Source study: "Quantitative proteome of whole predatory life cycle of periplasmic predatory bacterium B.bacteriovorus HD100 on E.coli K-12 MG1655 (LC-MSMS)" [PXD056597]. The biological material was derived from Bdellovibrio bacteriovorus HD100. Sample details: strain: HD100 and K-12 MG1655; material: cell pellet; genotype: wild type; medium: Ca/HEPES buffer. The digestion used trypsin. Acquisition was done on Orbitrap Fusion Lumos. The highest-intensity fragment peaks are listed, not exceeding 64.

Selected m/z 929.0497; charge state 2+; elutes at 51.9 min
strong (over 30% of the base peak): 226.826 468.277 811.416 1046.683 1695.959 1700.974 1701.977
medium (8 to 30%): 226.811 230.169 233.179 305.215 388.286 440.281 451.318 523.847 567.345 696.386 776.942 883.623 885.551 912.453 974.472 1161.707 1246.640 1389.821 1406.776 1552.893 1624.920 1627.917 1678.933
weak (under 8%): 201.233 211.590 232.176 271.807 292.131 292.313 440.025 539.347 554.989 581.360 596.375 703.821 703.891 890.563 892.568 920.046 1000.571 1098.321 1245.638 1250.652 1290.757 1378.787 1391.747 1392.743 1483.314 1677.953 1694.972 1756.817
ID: (+304.21)-YVEDYK(+304.21)K(+304.21), probability 99%
Molecular formula: C68[13C]21H140N12[15N]6O23
Calculated monoisotopic mass: 1856.0865 Da
Mass error: -0.9 ppm
Share of listed intensity explained: 36%
Protein match: High-potential iron-sulfur protein (Bd1802, Q6MM43)
Location: 67-73
Measured neutral mass: 1856.085 Da
Order taken from the database: none
Fragment ions: 305.215 (cleaved tag), 440.281 (a1), 451.318 (y1), 468.277 (b1), 539.347 (a2), 567.345 (b2), 581.360 (y4^2), 696.386 (b3), 703.891 (b6^2), 811.416 (b4), 883.623 (y2), 920.046 (precursor-H2O^2), 974.472 (b5), 1046.683 (y3), 1161.707 (y4), 1290.757 (y5), 1378.787 (a6), 1389.821 (y6), 1406.776 (b6)